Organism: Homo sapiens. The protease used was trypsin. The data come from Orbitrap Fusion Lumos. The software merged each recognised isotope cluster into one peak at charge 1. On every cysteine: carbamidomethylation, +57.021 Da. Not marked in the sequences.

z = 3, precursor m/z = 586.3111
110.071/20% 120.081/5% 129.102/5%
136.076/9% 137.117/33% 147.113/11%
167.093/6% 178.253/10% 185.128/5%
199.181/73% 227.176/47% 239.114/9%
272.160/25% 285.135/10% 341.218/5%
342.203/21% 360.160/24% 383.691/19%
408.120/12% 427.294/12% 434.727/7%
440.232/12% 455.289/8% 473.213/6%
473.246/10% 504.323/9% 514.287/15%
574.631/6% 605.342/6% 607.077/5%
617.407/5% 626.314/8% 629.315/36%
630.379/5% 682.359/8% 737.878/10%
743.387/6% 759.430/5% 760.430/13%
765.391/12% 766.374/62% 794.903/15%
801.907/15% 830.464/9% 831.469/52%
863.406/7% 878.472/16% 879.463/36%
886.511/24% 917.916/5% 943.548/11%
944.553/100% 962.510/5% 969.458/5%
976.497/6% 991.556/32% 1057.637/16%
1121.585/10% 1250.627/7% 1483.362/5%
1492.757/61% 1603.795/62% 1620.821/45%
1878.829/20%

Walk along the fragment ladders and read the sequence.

The precursor ion (m/z 586.3111, charge 3+) has a neutral mass of 1755.911 Da.

y ions: C-terminus first, starting mass water plus a proton (19.018):
y1 185.128: +166.110 = R(+10.01)
y2 272.160: +87.032 = S
y4 514.287: +242.127 = a gap that fits E + L/I, or K + N (order open)
y5 629.315: +115.028 = D
y6 766.374: +137.059 = H
y7 879.463: +113.089 = L/I
y9 1121.585: +242.122 = a gap that fits E + L/I, or K + N (order open)
y10 1250.627: +129.042 = E
y12 1492.757: +242.130 = a gap that fits E + L/I, or K + N (order open)
y13 1620.821: +128.064 = Q
Going from the last y ion to the whole peptide (MH+): 136.10 = K(+8.01)

For the b series, read from the N-terminus and start from a proton (1.007):
b(n) 765.391: +764.384 = a stretch that the mass alone does not identify
b(n) 878.472: +113.081 = L/I
b(n) 991.556: +113.084 = L/I

Between the cleavages of b 765.391 and y 1121.585, by the precursor mass: 129.05 = E

Result: K(+8.01)Q{242.130}EELLHD{242.127}SR(+10.01), incomplete where a mass is shown. I and L are not distinguished.

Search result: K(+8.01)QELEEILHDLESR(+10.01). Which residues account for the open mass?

EL weighs 242.127, for the gap of 242.130.
LE weighs 242.127, for the gap of 242.127.
Calculated mass 1755.912 Da; observed 1755.911 Da.

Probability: 0.99
Assignments:
- int(IL-CO), 199.181
- y13-NH3+, 1603.795
- y6+, 766.374
- y12+, 1492.757
- int(IL), 227.176
- y13+, 1620.821
- y5+, 629.315
- y7+, 879.463
- b8+, 991.556
- y2+, 272.160
- immonium H, 110.071
- y6++, 383.691
- b7+, 878.472
- y4+, 514.287
- y13-H2O++, 801.907
- b6+, 765.391
- y7++, 440.232
- y9+, 1121.585
- y12-H2O++, 737.878
- y11++, 682.359
- y10+, 1250.627
- b12++, 743.387
- y1+, 185.128